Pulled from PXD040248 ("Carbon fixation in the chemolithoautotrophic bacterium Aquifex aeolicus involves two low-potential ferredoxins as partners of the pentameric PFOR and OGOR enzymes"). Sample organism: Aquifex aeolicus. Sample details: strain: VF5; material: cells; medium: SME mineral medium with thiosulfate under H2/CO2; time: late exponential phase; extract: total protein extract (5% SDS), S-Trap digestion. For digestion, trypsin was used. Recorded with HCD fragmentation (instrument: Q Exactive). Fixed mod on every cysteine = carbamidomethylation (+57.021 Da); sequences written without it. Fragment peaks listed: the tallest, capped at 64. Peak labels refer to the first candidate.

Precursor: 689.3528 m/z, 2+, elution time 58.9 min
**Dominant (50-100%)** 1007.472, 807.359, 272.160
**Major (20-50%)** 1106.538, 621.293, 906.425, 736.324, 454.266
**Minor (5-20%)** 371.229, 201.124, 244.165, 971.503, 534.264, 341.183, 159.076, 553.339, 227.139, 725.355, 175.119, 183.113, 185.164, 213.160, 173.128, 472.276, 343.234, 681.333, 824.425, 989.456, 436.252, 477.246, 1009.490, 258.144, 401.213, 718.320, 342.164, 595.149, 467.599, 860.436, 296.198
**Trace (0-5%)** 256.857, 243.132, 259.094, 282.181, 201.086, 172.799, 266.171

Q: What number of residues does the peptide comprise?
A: Length: 15 residues.

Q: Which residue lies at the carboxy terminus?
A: Arginine (R).

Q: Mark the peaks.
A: 175.119 y1, 534.264 y6, 621.293 y7, 736.324 y8, 807.359 y9, 906.425 y10, 1007.472 y11, 1106.538 y12, 159.076 b2, 272.160 b3, 371.229 b4, 472.276 b5, 989.456 y11-H2O, 454.266 b5-H2O, 553.339 b6-H2O, 244.165 a3, 343.234 a4, 173.128 internal-VT-CO, 183.113 internal-VT-H2O, 185.164 internal-IV-CO, 201.124 internal-VT, 213.160 internal-IV

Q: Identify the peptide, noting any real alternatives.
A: SAIVTVADSGGSTGR
Est. probability: 0.99

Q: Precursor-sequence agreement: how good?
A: Referenced to the computed m/z of 689.3521, the error is +1.1 ppm.

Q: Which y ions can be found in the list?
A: y1, y6, y7, y8, y9, y10, y11 and y12.

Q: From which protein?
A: Putative gluconeogenesis factor (aq_778, O66974), residues 34 to 48.